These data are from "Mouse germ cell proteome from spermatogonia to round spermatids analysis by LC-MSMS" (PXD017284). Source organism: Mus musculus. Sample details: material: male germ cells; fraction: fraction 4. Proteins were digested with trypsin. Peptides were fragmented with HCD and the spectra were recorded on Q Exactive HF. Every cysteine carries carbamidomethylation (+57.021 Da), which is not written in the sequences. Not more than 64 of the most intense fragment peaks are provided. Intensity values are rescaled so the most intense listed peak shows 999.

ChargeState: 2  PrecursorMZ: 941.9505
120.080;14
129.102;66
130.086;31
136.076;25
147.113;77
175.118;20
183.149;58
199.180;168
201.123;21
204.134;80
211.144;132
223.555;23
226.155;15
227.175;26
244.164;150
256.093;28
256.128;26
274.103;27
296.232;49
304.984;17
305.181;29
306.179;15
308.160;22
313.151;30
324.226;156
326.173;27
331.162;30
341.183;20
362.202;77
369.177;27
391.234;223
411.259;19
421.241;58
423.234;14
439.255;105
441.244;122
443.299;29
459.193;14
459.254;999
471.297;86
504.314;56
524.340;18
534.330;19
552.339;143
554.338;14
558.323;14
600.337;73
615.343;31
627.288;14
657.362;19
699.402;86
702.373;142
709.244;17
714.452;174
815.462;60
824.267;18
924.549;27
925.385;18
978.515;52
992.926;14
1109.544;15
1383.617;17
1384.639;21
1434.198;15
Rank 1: LLDGTGGCMYISGVPGTGK (firm)
Modified residues: only the fixed ones
Formula: C80H131N21O27S2
Monoisotopic mass: 1881.8965 Da
Precursor error: -5.3 ppm
Matched intensity: 52%
Bond coverage: 13 of 18
Source protein: Origin recognition complex subunit 1 (Orc1, Q9Z1N2)
Location: 501-519
Precursor neutral mass: 1881.886 Da
Fragment assignments:
120.080;14 "?"
129.102;66 "y1-H2O"
130.086;31 "y1-NH3"
136.076;25 "immonium Y"
147.113;77 "y1"
175.118;20 "?"
183.149;58 "?"
199.180;168 "a2"
201.123;21 "internal-IS"
204.134;80 "y2"
211.144;132 "?"
223.555;23 "?"
226.155;15 "?"
227.175;26 "b2"
244.164;150 "?"
256.093;28 "internal-DGT-H2O"
256.128;26 "internal-PGT"
274.103;27 "internal-DGT"
296.232;49 "?"
304.984;17 "?"
305.181;29 "y3"
306.179;15 "?"
308.160;22 "?"
313.151;30 "internal-PGTG"
324.226;156 "?"
326.173;27 "?"
331.162;30 "?"
341.183;20 "internal-SGVP"
362.202;77 "y4"
369.177;27 "?"
391.234;223 "?"
411.259;19 "?"
421.241;58 "?"
423.234;14 "?"
439.255;105 "?"
441.244;122 "y5-H2O"
443.299;29 "?"
459.193;14 "?"
459.254;999 "y5"
471.297;86 "?"
504.314;56 "?"
524.340;18 "?"
534.330;19 "?"
552.339;143 "?"
554.338;14 "?"
558.323;14 "y6"
600.337;73 "?"
615.343;31 "y7"
627.288;14 "?"
657.362;19 "?"
699.402;86 "?"
702.373;142 "y8"
709.244;17 "?"
714.452;174 "?"
815.462;60 "y9"
824.267;18 "?"
924.549;27 "?"
925.385;18 "?"
978.515;52 "y10"
992.926;14 "?"
1109.544;15 "y11"
1383.617;17 "y14"
1384.639;21 "?"
1434.198;15 "?"